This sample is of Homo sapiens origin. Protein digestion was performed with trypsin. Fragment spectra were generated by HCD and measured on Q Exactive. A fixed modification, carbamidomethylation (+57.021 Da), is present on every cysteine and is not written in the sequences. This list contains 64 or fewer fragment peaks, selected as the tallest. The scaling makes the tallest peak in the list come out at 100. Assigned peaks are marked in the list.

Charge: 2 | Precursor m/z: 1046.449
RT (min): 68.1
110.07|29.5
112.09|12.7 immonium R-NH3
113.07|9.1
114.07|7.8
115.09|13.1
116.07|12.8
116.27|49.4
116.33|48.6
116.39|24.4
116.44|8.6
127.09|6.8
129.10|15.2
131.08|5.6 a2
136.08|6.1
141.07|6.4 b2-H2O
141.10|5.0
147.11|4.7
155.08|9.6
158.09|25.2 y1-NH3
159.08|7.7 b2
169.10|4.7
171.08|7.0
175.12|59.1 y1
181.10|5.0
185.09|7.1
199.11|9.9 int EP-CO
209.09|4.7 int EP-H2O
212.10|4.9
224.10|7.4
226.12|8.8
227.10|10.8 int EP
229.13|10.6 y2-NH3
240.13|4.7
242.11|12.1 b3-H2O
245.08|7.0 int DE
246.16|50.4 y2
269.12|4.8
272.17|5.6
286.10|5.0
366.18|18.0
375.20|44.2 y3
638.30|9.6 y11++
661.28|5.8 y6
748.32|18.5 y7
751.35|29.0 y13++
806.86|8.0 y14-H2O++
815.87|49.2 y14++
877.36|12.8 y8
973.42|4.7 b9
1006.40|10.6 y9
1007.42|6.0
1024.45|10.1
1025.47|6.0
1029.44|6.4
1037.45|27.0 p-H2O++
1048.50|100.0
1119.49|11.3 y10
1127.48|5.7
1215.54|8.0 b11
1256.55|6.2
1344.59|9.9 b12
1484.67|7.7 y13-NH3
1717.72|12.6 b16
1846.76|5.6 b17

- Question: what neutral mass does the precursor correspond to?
  That works out to 2090.883 Da: (m/z − 1.00728) × 2.

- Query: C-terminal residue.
  R, arginine.

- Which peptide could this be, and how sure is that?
    GTTSDEPERIEESGNDEAR (very high)

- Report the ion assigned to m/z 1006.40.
  For m/z 1006.40, the assignment is y9: the last 9 residues (EESGNDEAR), charge 1+.

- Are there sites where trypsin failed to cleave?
  The count is 1, after R9.